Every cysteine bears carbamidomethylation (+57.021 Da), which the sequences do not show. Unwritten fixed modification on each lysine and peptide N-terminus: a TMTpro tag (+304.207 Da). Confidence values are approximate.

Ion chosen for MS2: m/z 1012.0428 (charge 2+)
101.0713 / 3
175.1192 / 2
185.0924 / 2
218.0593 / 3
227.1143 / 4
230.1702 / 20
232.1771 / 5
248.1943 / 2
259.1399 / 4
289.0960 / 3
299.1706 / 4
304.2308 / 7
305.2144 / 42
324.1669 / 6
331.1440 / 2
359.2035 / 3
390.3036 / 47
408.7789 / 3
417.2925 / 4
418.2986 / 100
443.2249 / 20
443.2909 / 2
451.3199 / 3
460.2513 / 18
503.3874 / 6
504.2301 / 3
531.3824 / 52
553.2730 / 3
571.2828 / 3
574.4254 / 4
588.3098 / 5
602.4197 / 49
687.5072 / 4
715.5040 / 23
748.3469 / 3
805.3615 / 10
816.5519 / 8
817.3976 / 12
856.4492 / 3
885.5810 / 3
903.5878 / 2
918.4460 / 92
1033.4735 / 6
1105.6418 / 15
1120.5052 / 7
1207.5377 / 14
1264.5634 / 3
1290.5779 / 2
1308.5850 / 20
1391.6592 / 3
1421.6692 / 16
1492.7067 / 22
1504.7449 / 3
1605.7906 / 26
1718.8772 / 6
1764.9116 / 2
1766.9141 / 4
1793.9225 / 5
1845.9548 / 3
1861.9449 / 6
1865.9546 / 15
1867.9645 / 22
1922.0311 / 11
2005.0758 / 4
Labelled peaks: 460.2513: y4 | 588.3098: y5 | 748.3469: y6 | 805.3615: y7 | 918.4460: y8 | 1033.4735: y9 | 1120.5052: y10 | 1207.5377: y11 | 1308.5850: y12 | 1421.6692: y13 | 1492.7067: y14 | 1605.7906: y15 | 418.2986: b1 | 531.3824: b2 | 602.4197: b3 | 715.5040: b4 | 816.5519: b5 | 903.5878: b6 | 1105.6418: b8 | 259.1399: y2-17 | 443.2249: y4-17 | 571.2828: y5-17 | 1290.5779: y12-18 | 885.5810: b6-18 | 390.3036: a1 | 503.3874: a2 | 574.4254: a3 | 687.5072: a4 | 185.0924: internal PS | 218.0593: internal GC | 289.0960: internal CQ | 331.1440: internal LGC | 101.0713: immonium Q | 305.2144: tag ion
Peptide call: LLALTSSDLGCQPSRT
Confidence in the match: 99%
Formula: C79[13C]7H148N22[15N]2O29S; Precursor error: -1.5 ppm; Intensity explained: 79%; Bonds covered: 12 of 15; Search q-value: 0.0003; From protein: Transmembrane protein 192 (TMEM192, Q8IY95); Residues: 256-271; Protein's organism: Homo sapiens; Residues the ladder does not order: P13-T16

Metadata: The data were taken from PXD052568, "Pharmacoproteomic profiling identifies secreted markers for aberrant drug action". The specimen is from Homo sapiens. The study profiled the effects of 46 drugs and 8 tool compounds with different levels of liver-injury concern on the secretome of HepaRG hepatocyte-like cells, using TMT-based proteomics. Intracellular thermal proteome profiling was used to link dysregulated mechanisms to extracellular markers. Sample details: strain: HepaRG. Protease used: trypsin.